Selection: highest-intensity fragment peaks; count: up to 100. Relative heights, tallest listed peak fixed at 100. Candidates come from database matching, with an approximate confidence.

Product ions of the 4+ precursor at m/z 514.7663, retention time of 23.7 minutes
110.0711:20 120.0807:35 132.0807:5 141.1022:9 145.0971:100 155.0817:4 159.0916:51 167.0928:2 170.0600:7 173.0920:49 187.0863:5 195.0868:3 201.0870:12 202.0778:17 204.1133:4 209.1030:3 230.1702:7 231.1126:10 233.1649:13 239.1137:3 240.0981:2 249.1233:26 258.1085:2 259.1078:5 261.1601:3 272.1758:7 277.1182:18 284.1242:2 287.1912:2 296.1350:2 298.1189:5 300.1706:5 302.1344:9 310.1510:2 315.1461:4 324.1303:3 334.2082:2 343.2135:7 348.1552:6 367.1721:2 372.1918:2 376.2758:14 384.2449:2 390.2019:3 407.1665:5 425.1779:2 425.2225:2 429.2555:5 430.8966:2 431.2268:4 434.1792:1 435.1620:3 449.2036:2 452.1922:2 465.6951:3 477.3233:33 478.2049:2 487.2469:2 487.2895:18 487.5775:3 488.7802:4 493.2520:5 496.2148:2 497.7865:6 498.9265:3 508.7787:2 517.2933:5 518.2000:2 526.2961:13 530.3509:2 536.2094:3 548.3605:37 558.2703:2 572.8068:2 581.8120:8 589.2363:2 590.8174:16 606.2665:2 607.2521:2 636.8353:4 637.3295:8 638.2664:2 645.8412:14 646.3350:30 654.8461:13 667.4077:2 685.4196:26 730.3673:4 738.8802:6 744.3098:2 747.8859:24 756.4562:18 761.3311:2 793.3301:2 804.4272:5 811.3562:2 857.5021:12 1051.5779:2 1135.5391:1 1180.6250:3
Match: TAEFLWQEGHTAHATK(+229.16), confident
Formula: C90[13C]4H139N24[15N]O27
Bonds covered: 14 of 15
Observed mass: 2055.036 Da
Order taken from the database: T1-A2
Matched peaks:
- 110.0711: imm(H)
- 120.0807: imm(F)
- 145.0971: a2
- 155.0817: b2-H2O
- 159.0916: imm(W)
- 167.0928: GH-CO internal
- 173.0920: b2
- 195.0868: GH internal
- 201.0870: AE internal
- 209.1030: AH internal
- 230.1702: cleaved tag
- 233.1649: FL-CO internal
- 239.1137: HT internal
- 240.0981: QE-H2O internal
- 249.1233: EF-CO internal
- 258.1085: QE internal
- 259.1078: EF-H2O internal
- 261.1601: FL internal
- 272.1758: LW-CO internal
- 277.1182: EF internal
- 284.1242: b3-H2O
- 296.1350: GHT internal
- 300.1706: LW internal
- 302.1344: b3
- 310.1510: HTA internal
- 315.1461: WQ internal
- 324.1303: EGH internal
- 334.2082: y4-H2O(2+)
- 343.2135: y4(2+)
- 348.1552: AEF internal
- 367.1721: GHTA internal
- 372.1918: EFL-H2O internal
- 376.2758: y1
- 390.2019: EFL internal
- 425.1779: EGHT internal
- 429.2555: y6(2+)
- 449.2036: b4
- 452.1922: QEGH internal
- 477.3233: y2
- 488.7802: y7-H2O(2+)
- 497.7865: y7(2+)
- 498.9265: y11(3+)
- 517.2933: y8-H2O(2+)
- 526.2961: y8(2+)
- 530.3509: y3-H2O
- 548.3605: y3
- 581.8120: y9-H2O(2+)
- 590.8174: y9(2+)
- 645.8412: y10-H2O(2+)
- 646.3350: y10-NH3(2+)
- 654.8461: y10(2+)
- 667.4077: y4-H2O
- 685.4196: y4
- 738.8802: y11-H2O(2+)
- 747.8859: y11(2+)
- 756.4562: y5
- 804.4272: y12(2+)
- 857.5021: y6
- 1051.5779: y8
- 1180.6250: y9

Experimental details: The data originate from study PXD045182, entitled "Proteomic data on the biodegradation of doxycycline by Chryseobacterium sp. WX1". Sample species: Chryseobacterium sp. P567. The sample: strain: WX1; material: cells; time: 24 h; medium: doxycycline degradation medium. enzyme=trypsin. Instrument: Orbitrap Exploris 480 (fragmentation by HCD).